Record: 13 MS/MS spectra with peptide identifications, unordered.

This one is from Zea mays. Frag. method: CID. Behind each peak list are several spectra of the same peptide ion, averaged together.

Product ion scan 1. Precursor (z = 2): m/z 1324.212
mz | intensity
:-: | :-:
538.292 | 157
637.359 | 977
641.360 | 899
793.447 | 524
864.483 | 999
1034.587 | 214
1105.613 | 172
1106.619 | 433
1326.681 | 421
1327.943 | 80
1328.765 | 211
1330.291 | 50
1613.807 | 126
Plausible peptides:
  LPAGAGAVGVAGLAPSSSSQQSLPAQVAR [90%]
Chemical formula: C113H191N35O38
Matched intensity: 77%
Backbone bonds with an ion: 7 of 28
Interpreted peaks:
- 864.48: b11
- 637.36: b8
- 641.36: y6
- 793.45: b10
- 1034.59: b13
- 1105.61: b14
- 538.29: b7
- 1613.81: y16

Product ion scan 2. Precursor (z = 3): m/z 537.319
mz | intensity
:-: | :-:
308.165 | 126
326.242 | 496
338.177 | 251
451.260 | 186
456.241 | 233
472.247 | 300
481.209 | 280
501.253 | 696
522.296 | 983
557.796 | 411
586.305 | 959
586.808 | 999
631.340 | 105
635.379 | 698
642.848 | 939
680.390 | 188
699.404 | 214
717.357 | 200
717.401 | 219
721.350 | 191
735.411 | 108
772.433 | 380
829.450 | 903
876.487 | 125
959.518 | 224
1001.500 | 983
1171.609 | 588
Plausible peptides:
  LVILGLGDGHIAIYR [99%]
Chemical formula: C75H124N20O19
Matched intensity: 80%
Backbone bonds with an ion: 10 of 14
Interpreted peaks:
- 586.81: y11^2 13C
- 522.30: y4
- 1001.50: y9
- 586.31: y11^2
- 642.85: y12^2
- 829.45: y7
- 635.38: y5
- 501.25: y9^2
- 1171.61: y11
- 326.24: b3
- 557.80: y10^2
- 772.43: y6
- 338.18: y2
- 451.26: y3
- 308.17: internal GHI

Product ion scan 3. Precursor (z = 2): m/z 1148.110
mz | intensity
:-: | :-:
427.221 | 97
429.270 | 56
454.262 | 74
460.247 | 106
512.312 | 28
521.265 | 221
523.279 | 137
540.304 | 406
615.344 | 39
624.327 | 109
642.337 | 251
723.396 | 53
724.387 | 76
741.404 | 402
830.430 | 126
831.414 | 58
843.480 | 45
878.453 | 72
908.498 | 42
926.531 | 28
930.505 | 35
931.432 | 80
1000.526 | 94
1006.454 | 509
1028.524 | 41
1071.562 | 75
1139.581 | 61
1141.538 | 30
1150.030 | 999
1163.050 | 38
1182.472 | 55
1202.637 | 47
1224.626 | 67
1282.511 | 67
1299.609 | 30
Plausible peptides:
  LQGQLPSAIANMAAVQELDVAR [90%]
Chemical formula: C98H167N29O32S
Matched intensity: 31%
Backbone bonds with an ion: 9 of 21
Interpreted peaks:
- 540.30: b5
- 523.28: b5-17
- 830.43: y7
- 460.25: y4
- 427.22: b4
- 1000.53: y9
- 724.39: b7
- 1071.56: y10
- 878.45: y17^2
- 1224.63: b12
- 1139.58: precursor-17^2
- 1202.64: y11
- 908.50: b9
- 1299.61: y12-17
- 512.31: a5

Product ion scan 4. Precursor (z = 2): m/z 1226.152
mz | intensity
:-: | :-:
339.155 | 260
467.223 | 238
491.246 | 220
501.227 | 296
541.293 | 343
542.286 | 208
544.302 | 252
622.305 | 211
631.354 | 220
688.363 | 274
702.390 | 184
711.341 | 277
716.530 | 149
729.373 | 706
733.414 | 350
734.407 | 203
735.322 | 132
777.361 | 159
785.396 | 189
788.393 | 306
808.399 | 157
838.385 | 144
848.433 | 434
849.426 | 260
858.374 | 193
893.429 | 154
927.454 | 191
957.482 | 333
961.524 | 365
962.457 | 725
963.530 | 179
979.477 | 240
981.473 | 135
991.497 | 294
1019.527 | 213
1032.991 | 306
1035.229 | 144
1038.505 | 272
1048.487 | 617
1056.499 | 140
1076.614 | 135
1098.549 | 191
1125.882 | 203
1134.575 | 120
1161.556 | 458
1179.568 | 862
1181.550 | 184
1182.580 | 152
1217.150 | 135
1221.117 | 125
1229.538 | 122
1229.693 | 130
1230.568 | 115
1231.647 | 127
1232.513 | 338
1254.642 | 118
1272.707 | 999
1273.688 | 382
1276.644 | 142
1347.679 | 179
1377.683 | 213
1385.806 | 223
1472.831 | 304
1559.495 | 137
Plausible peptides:
  PLSVSSSAYSSLPTIIDSGTVITR [90%]
Chemical formula: C107H179N27O38
Matched intensity: 42%
Backbone bonds with an ion: 9 of 23
Interpreted peaks:
- 1272.71: y12
- 1179.57: b12
- 729.37: b8
- 1048.49: b11-18
- 1161.56: b12-18
- 848.43: y8
- 961.52: y9
- 733.41: y7
- 1472.83: y14
- 711.34: b8-18
- 849.43: y8 13C
- 979.48: b10
- 1385.81: y13
- 1019.53: y20-17^2
- 1377.68: b14
- 734.41: y7 13C
- 1276.64: b13
- 1217.15: precursor-18^2

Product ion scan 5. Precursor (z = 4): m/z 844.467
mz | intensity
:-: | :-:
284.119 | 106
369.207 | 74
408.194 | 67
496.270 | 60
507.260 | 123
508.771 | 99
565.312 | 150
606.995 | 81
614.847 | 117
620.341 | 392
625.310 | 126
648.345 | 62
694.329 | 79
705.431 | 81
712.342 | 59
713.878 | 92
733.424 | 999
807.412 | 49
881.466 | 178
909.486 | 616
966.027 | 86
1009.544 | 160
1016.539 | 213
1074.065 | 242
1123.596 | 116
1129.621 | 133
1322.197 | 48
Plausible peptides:
  NHGVVLIPEGLVESIPELYALLQEIHGLHGK [90%]
Chemical formula: C155H248N40O44
Matched intensity: 92%
Backbone bonds with an ion: 11 of 30
Interpreted peaks:
- 733.42: b7
- 909.49: y16^2
- 620.34: b6
- 1074.07: y19^2
- 1016.54: b10
- 881.47: y24^3
- 1009.54: y18^2
- 565.31: b11^2
- 1129.62: b11
- 625.31: internal PEGLVE
- 507.26: b5
- 614.85: b12^2
- 1123.60: y20^2
- 284.12: internal PEG
- 508.77: b10^2
- 713.88: b14-18^2
- 966.03: y17^2
- 705.43: a7
- 408.19: b4
- 648.35: y6
- 496.27: internal PEGLV

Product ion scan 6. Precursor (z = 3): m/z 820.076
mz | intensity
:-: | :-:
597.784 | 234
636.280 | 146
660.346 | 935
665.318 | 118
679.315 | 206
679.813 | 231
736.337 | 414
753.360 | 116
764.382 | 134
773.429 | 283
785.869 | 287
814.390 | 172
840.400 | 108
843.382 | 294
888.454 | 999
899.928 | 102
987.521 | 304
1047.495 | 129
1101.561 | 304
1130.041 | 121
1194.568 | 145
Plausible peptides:
  LSPLSHEPADFYNVDIPLESSK [90%]
Chemical formula: C111H168N26O37
Matched intensity: 91%
Backbone bonds with an ion: 9 of 21
Interpreted peaks:
- 888.45: y8
- 660.35: y6
- 736.34: b13^2
- 1101.56: y10
- 987.52: y9
- 843.38: b15^2
- 785.87: b14^2
- 773.43: y7
- 597.78: b11^2
- 679.81: b12^2 13C
- 679.32: b12^2
- 814.39: precursor-17^3
- 1194.57: b11
- 764.38: b7
- 1047.50: b10
- 753.36: y20^3
- 899.93: b16^2

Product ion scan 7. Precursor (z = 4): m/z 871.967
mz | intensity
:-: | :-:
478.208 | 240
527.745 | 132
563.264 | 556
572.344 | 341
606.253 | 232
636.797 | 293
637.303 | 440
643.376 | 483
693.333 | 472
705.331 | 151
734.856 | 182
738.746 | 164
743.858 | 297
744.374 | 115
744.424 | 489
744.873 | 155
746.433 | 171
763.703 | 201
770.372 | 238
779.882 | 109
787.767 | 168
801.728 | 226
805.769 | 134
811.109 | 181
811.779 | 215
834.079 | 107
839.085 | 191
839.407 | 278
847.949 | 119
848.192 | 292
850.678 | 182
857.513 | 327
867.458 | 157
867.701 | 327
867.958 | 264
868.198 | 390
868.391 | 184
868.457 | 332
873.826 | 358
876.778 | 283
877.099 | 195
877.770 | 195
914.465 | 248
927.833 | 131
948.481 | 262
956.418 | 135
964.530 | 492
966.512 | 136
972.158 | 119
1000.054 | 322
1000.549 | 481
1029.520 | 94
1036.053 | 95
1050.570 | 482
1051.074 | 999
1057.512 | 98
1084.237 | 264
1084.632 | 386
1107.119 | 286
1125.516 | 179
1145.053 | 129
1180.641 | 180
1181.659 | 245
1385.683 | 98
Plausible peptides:
  PHDGQAVYSVAFLTAPERPNHINLITAGLLNR [99%]
Chemical formula: C156H246N46O45
Matched intensity: 73%
Backbone bonds with an ion: 17 of 31
Interpreted peaks:
- 1051.07: y19^2 13C
- 563.26: b11^2
- 964.53: y17^2
- 744.42: y7
- 643.38: y6
- 1050.57: y19^2
- 1000.55: y18^2 13C
- 693.33: b13^2
- 637.30: b12^2 13C
- 868.20: precursor-17^4 13C2
- 1084.63: y10
- 572.34: y5
- 868.46: precursor-17^4 13C3
- 857.51: y8
- 867.70: precursor-17^4
- 1000.05: y18^2
- 743.86: b14^2
- 636.80: b12^2
- 1107.12: y20^2
- 876.78: b24^3
- 839.41: b23^3 13C
- 1084.24: y30^3
- 867.96: precursor-17^4 13C
- 914.47: b25^3
- 478.21: b9^2
- 770.37: b15-18^2
- 606.25: b6
- 877.10: b24^3 13C
- 839.09: b23^3
- 868.39: b8
- 734.86: b14-18^2
- 811.11: y22^3
- 1180.64: y21^2
- 1125.52: b11
- 867.46: precursor-18^4
- 705.33: b7
- 527.75: b10^2
- 1385.68: b13

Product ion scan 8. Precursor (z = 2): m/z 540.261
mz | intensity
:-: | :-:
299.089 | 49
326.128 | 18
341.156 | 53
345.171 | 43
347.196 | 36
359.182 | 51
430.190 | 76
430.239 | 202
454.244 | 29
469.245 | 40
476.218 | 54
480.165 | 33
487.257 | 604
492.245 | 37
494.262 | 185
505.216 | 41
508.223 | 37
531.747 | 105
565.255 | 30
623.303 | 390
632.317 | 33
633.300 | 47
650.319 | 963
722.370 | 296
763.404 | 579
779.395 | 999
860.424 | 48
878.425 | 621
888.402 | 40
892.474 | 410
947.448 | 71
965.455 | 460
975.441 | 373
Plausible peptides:
  NSDIYGPWK [99%]
Chemical formula: C50H70N12O15
Matched intensity: 56%
Backbone bonds with an ion: 6 of 8
Interpreted peaks:
- 650.32: y5
- 878.43: y7
- 487.26: y4
- 763.40: y6
- 965.46: y8
- 430.24: y3
- 531.75: precursor-17^2
- 430.19: b4
- 947.45: y8-18
- 341.16: internal GPW
- 299.09: b3-18
- 860.42: y7-18
- 633.30: y5-17
- 469.25: y4-18

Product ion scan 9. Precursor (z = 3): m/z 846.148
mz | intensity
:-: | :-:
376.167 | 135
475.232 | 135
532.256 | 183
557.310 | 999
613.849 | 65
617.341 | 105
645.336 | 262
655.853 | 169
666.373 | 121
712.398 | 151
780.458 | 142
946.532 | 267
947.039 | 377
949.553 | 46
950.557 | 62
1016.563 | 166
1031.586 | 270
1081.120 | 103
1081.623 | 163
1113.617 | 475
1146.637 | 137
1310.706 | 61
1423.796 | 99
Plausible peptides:
  MIMVGLPTKPLEIPPFDLIIGNK [90%]
Chemical formula: C119H198N26O30S2
Matched intensity: 95%
Backbone bonds with an ion: 8 of 22
Interpreted peaks:
- 557.31: y10^2
- 1113.62: y10
- 947.04: y17^2 13C
- 1031.59: y19^2
- 946.53: y17^2
- 645.34: b6
- 532.26: b5
- 655.85: b12^2
- 1016.56: y9
- 1081.62: y20^2 13C
- 712.40: b13^2
- 1146.64: y21^2
- 376.17: b3
- 475.23: b4
- 666.37: internal PTKPLE
- 617.34: a6
- 1081.12: y20^2
- 1423.80: b13
- 613.85: y11^2
- 1310.71: b12

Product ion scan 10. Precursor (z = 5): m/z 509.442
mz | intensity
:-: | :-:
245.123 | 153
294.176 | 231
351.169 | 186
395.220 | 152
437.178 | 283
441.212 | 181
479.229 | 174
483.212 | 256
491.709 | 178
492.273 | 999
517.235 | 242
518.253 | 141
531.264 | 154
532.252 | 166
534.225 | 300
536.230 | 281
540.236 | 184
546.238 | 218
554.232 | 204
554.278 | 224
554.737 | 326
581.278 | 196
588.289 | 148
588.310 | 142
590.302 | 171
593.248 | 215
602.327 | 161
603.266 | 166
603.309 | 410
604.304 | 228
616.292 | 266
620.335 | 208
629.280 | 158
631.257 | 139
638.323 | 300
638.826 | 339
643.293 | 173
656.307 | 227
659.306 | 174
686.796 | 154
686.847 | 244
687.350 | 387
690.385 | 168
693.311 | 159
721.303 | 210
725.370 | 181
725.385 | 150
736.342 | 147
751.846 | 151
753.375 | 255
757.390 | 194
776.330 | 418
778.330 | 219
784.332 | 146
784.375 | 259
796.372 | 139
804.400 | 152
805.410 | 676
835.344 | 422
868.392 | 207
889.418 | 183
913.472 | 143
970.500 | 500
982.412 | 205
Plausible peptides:
  [Acetyl]-M[Oxidation]FGFGHHGQNPPAHGGVHQPTFK [99%]
Chemical formula: C115H159N35O30S
Matched intensity: 44%
Backbone bonds with an ion: 11 of 22
Interpreted peaks:
- 492.27: y4
- 970.50: y9
- 835.34: b16-18^2
- 603.31: y5-17
- 687.35: y13^2 13C
- 638.83: y12^2 13C
- 638.32: y12^2
- 534.23: b5-64
- 437.18: internal HGQN
- 686.85: y13^2
- 517.24: internal PPAHGG
- 294.18: y2
- 604.30: y5-17 13C
- 554.28: y10^2
- 778.33: b14-18^2
- 620.34: y5
- 581.28: y11-17^2
- 757.39: y6
- 351.17: internal HGGV
- 602.33: y5-18
- 395.22: y3
- 736.34: y21^3
- 913.47: y8

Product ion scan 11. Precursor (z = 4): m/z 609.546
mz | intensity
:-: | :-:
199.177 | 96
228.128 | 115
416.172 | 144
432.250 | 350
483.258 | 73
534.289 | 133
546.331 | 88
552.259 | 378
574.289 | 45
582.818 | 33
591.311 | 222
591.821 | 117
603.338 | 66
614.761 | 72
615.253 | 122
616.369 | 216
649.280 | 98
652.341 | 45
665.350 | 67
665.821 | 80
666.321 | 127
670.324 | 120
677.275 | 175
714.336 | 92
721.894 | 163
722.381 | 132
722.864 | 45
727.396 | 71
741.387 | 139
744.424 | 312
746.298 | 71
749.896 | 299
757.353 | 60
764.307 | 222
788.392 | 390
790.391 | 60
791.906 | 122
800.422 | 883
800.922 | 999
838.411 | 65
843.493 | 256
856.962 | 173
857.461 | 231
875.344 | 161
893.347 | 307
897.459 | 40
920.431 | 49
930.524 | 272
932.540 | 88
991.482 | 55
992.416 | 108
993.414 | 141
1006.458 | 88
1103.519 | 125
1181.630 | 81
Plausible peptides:
  MFHFNSEVLLNPSMHDTLFR [90%]
Chemical formula: C110H163N29O30S2
Matched intensity: 27%
Backbone bonds with an ion: 9 of 19
Interpreted peaks:
- 788.39: y6
- 552.26: y9^2
- 893.35: b7
- 764.31: b6
- 677.28: b5
- 875.34: b7-18
- 416.17: b3
- 666.32: y11^2 13C
- 1103.52: y9
- 992.42: b8
- 649.28: a5
- 1006.46: y8
- 665.82: y11^2
- 746.30: b6-18

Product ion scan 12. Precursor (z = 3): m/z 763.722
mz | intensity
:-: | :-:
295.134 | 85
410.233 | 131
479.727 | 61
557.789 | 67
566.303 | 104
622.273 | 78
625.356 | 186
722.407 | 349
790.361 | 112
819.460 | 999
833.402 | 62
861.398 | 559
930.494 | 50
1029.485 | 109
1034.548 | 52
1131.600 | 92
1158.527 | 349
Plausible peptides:
  PPENPSPAAPAEPSQPPPPAAAAK [90%]
Chemical formula: C102H157N27O33
Matched intensity: 96%
Backbone bonds with an ion: 9 of 23
Interpreted peaks:
- 819.46: y9
- 861.40: b9
- 1158.53: b12
- 722.41: y8
- 625.36: y7
- 410.23: y9^2
- 790.36: b8
- 1029.49: b11
- 566.30: y12^2
- 1131.60: y12
- 622.27: b6
- 557.79: y12-17^2
- 833.40: a9
- 1034.55: y11
- 930.49: y10-17

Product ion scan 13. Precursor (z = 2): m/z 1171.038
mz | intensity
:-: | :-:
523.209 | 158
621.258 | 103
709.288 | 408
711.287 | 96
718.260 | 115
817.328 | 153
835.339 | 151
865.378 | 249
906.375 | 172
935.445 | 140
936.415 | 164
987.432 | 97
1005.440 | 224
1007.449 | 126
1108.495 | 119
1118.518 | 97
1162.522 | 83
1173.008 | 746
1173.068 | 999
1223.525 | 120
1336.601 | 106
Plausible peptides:
  MVEDSSSVAVLDTAAGVWC[Carbamidomethyl]DTK [90%]
Chemical formula: C98H157N25O37S2
Matched intensity: 55%
Backbone bonds with an ion: 10 of 21
Interpreted peaks:
- 709.29: y5
- 865.38: y7
- 1005.44: b10
- 906.38: b9
- 936.42: y8
- 523.21: y4
- 817.33: b8-18
- 835.34: b8
- 1007.45: y9
- 1223.53: y11
- 1108.50: y10
- 718.26: b7-18
- 1336.60: y12
- 1118.52: b11
- 987.43: b10-18
- 1162.52: precursor-17^2